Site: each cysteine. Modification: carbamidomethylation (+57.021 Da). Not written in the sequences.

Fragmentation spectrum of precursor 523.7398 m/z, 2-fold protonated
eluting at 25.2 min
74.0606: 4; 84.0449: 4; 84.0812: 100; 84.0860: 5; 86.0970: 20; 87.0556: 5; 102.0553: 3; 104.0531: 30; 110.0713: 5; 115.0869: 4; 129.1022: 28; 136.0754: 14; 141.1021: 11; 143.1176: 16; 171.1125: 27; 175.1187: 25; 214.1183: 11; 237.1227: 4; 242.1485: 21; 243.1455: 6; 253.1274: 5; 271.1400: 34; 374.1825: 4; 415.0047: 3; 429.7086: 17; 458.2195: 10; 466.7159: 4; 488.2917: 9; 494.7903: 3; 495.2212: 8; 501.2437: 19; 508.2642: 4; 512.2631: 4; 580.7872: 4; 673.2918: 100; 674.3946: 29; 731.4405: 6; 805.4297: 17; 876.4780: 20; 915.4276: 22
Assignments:
y5: 673.2918
M immonium: 104.0531
y1: 175.1187
y6: 915.4276
y3: 501.2437
Y immonium: 136.0754
y6^2: 458.2195
b2: 374.1825
Possible sequences:
- MK[GG]GDYYR: 0.90
PTMs: a diglycine remnant of ubiquitin on K2 | Calculated monoisotopic mass: 1045.4651 Da | Matched intensity: 34% | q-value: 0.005 | Precursor neutral mass: 1045.465 Da | Residues the ladder does not order: G3-D4

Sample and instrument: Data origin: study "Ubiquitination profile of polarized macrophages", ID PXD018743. In terms of species, the sample is from Mus musculus. The study profiles protein ubiquitination in mouse macrophages polarized by different stimuli. Macrophages treated with PBS (control), LPS (pro-inflammatory) or IL-4 (alternative stimulation) were subjected to ubiquitin-remnant (K-ε-GG) peptide enrichment and label-free LC-MS/MS, one run per condition. Recorded for this sample: material: macrophages; treatment: vehicle (PBS); extract: K-ε-GG ubiquitin remnant peptide enrichment. The protease used was trypsin. How were the spectra acquired? On Q Exactive, using HCD.